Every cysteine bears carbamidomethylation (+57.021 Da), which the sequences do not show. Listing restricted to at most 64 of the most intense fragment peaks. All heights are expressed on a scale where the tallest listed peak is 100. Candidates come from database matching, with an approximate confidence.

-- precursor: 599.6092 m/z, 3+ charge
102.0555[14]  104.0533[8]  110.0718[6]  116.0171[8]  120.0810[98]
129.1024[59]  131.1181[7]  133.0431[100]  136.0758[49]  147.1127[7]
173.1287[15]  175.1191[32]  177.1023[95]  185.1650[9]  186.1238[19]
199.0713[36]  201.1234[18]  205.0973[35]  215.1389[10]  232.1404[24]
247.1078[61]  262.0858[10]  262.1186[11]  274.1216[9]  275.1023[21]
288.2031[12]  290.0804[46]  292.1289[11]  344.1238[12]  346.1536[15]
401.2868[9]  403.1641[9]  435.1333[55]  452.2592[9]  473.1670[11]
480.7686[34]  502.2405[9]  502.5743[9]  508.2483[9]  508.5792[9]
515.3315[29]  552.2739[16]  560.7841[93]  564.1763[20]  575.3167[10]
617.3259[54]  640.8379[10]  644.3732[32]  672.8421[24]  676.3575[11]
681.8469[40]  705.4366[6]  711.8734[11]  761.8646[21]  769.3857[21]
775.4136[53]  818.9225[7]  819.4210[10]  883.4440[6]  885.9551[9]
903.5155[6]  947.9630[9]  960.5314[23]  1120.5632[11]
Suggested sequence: [Gln->pyro-Glu]-QYCELCGKMENLLR
Match confidence: 0.99
Not ruled out: none close
Modifications: cyclisation to pyroglutamate on the N-terminus
Molecular formula: C75H121N21O24S3
Explained intensity: 61%
Cleavages seen: 12 of 13
Protein: Egl nine homolog 1 (EGLN1, Q9GZT9)
Location: 19-32
Precursor neutral mass: 1795.806 Da
Annotation: [(102.0555, "E immonium"), (104.0533, "M immonium"), (133.0431, "C(cam) immonium"), (136.0758, "Y immonium"), (175.1191, "y1"), (186.1238, "int GK"), (247.1078, "a2"), (262.0858, "int CE-CO"), (274.1216, "int LC"), (275.1023, "b2"), (288.2031, "y2"), (290.0804, "int CE"), (346.1536, "int CGK"), (401.2868, "y3"), (403.1641, "int CEL"), (435.1333, "b3"), (452.2592, "y7 2+"), (480.7686, "y8 2+"), (508.2483, "y12 3+"), (508.5792, "y12 3+ M+1"), (515.3315, "y4"), (552.2739, "y9-NH3 2+"), (560.7841, "y9 2+"), (564.1763, "b4"), (617.3259, "y10 2+"), (644.3732, "y5"), (672.8421, "y11-H2O 2+"), (681.8469, "y11 2+"), (761.8646, "y12 2+"), (775.4136, "y6"), (903.5155, "y7"), (960.5314, "y8"), (1120.5632, "y9")]

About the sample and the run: Sample: Homo sapiens. Experimental condition: strain: HEK293T; medium: DMEM with 10% fetal calf serum and 2 mM glutamine; method: Q Exactive, HCD, label-free. Digestion was done with trypsin. Fragmented by HCD.